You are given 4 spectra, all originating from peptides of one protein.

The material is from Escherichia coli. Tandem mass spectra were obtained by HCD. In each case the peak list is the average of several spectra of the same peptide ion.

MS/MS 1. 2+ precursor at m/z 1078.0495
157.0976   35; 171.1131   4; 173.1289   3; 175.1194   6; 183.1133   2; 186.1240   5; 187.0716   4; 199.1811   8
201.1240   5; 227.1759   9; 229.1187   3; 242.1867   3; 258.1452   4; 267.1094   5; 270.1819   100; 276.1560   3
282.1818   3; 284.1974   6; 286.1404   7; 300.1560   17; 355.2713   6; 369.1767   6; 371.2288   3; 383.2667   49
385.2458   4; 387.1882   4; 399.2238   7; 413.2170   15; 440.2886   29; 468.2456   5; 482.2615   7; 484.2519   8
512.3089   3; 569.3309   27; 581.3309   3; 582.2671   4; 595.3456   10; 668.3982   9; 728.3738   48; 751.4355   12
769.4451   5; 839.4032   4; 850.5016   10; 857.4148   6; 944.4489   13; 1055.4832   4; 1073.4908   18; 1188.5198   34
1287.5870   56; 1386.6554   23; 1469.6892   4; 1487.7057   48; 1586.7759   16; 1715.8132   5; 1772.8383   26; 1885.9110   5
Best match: (carb)-ILIGEVTVVDESEPFAHEK (high, 99%)
Fragment annotation:
b1 157.0976
internal IG 171.1131
internal VT-CO 173.1289
internal VT-H2O 183.1133
internal GE 187.0716
internal LI-CO 199.1811
internal VT 201.1240
internal LI 227.1759
internal EV 229.1187
a2 242.1867
y2-H2O 258.1452
internal HE 267.1094
b2 270.1819
y2 276.1560
internal LIG 284.1974
internal GEV 286.1404
internal IGE 300.1560
a3 355.2713
b3 383.2667
internal GEVT 387.1882
internal IGEV 399.2238
y3 413.2170
b4 440.2886
y4 484.2519
b5 569.3309
internal PFAHE 582.2671
b6 668.3982
y6 728.3738
b7-H2O 751.4355
b7 769.4451
y7-H2O 839.4032
b8-H2O 850.5016
y7 857.4148
y8 944.4489
y9-H2O 1055.4832
y9 1073.4908
y10 1188.5198
y11 1287.5870
y12 1386.6554
y13-H2O 1469.6892
y13 1487.7057
y14 1586.7759
y15 1715.8132
y16 1772.8383
y17 1885.9110

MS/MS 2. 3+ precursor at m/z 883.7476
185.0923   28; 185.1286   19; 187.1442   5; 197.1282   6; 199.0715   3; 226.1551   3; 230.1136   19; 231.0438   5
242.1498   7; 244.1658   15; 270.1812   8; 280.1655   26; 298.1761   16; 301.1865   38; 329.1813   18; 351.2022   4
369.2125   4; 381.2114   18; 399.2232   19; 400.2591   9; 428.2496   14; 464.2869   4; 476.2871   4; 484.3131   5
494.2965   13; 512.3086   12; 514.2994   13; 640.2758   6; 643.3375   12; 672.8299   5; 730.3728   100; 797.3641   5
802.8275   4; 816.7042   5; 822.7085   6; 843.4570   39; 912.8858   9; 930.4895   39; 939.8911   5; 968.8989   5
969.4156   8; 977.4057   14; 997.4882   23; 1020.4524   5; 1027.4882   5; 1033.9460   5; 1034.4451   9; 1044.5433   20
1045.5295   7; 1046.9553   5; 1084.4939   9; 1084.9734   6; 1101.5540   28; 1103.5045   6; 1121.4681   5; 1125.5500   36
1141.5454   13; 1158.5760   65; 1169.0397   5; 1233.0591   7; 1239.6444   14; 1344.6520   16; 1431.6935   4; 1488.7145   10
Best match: LAPSLTLGC(gsh)GSWGGNSISENVGPK (high, 99%)
Fragment annotation:
internal PS 185.0923
b2 185.1286
y2-H2O 226.1551
y2 244.1658
internal PSL-H2O 280.1655
internal PSL 298.1761
y3 301.1865
b4-H2O 351.2022
b4 369.2125
internal PSLT 399.2232
y4 400.2591
b5-H2O 464.2869
internal PSLTL 512.3086
y5 514.2994
y6 643.3375
y13++ 672.8299
y7 730.3728
y8 843.4570
y9 930.4895
y16-H2O++ 939.8911
y17-NH3++ 968.8989
y17-NH3++ M+1 969.4156
y17++ 977.4057
y18++ 1033.9460
y18++ M+1 1034.4451
y10 1044.5433
y10 M+1 1045.5295
y11 1101.5540
y12-NH3 1141.5454
y12 1158.5760
y22++ 1233.0591
y13 1344.6520
y14 1431.6935
y15 1488.7145

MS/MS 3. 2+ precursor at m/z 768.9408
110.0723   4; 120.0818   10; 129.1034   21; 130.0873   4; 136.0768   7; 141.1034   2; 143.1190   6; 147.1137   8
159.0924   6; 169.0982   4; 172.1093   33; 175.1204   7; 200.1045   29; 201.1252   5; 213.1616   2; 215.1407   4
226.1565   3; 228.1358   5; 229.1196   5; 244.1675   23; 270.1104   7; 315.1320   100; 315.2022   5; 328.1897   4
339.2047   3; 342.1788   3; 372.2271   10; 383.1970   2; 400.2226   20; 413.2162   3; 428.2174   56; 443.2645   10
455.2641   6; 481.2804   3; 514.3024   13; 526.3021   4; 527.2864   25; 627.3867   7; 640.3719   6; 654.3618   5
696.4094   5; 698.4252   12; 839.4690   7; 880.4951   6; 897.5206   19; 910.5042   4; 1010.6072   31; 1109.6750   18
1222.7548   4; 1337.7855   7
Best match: (cam)-AADIVLQAAIAAGAPK (high, 99%)
Fragment annotation:
y1-H2O 129.1034
y1-NH3 130.0873
internal AP-CO 141.1034
y1 147.1137
internal AP 169.0982
a2 172.1093
b2 200.1045
internal DI-CO 201.1252
internal IV 213.1616
y2-H2O 226.1565
internal DI 229.1196
y2 244.1675
b3 315.1320
y3 315.2022
internal DIV 328.1897
y4 372.2271
a4 400.2226
b4 428.2174
y5 443.2645
y6 514.3024
b5 527.2864
y7 627.3867
b6 640.3719
y15-NH3++ 696.4094
y8 698.4252
b8 839.4690
y10-NH3 880.4951
y10 897.5206
b9 910.5042
y11 1010.6072
y12 1109.6750
y13 1222.7548
y14 1337.7855

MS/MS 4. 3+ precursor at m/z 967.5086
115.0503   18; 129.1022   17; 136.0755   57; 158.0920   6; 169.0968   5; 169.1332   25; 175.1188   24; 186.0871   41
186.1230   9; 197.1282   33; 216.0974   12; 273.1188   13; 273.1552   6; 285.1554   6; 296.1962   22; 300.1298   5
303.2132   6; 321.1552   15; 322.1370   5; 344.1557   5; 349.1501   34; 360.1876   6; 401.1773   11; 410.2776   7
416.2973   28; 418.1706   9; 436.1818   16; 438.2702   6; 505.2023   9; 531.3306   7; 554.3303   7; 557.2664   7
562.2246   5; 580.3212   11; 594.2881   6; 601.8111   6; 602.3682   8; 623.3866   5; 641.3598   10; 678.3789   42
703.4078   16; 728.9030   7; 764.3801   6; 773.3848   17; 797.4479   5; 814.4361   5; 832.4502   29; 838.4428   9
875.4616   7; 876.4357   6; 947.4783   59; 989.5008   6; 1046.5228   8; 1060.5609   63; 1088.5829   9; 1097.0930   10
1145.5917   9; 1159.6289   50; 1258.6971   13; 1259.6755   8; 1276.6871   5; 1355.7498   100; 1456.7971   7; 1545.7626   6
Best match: (carb)-AAYSSGKPAIGVGAGNTPVVIDETADIKR (high, 99%)
Fragment annotation:
b1 115.0503
immonium Y 136.0755
a2 158.0920
internal PA 169.0968
internal PV-CO 169.1332
y1 175.1188
b2 186.0871
internal GK 186.1230
internal PV 197.1282
internal NT 216.0974
internal GNT 273.1188
internal SGK 273.1552
internal GVGA 285.1554
internal PVV 296.1962
internal GAGN 300.1298
y2 303.2132
a3 321.1552
internal AYS 322.1370
internal AGNT 344.1557
b3 349.1501
internal SSGK 360.1876
internal KPAI 410.2776
y3 416.2973
b4-H2O 418.1706
b4 436.1818
internal PAIGV 438.2702
b5-H2O 505.2023
b6-H2O 562.2246
y10++ 580.3212
b13++ 601.8111
y12++ 678.3789
y6 703.4078
y13++ 728.9030
b17-H2O++ 764.3801
b17++ 773.3848
y15++ 814.4361
y7 832.4502
y8 947.4783
b10 989.5008
b11 1046.5228
y9 1060.5609
y22-NH3++ 1088.5829
y22++ 1097.0930
b12 1145.5917
y10 1159.6289
y11 1258.6971
y26++ 1276.6871
y12 1355.7498
y13 1456.7971
b17 1545.7626

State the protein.
Bifunctional aldehyde-alcohol dehydrogenase AdhE (adhE, P0A9Q7).

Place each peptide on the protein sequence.
AADIVLQAAIAAGAPK (149-164), AAYSSGKPAIGVGAGNTPVVIDETADIKR (201-229), ILIGEVTVVDESEPFAHEK (318-336), LAPSLTLGCGSWGGNSISENVGPK (413-436).

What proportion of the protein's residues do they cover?
Sequence coverage is 10% (88 of 891 residues).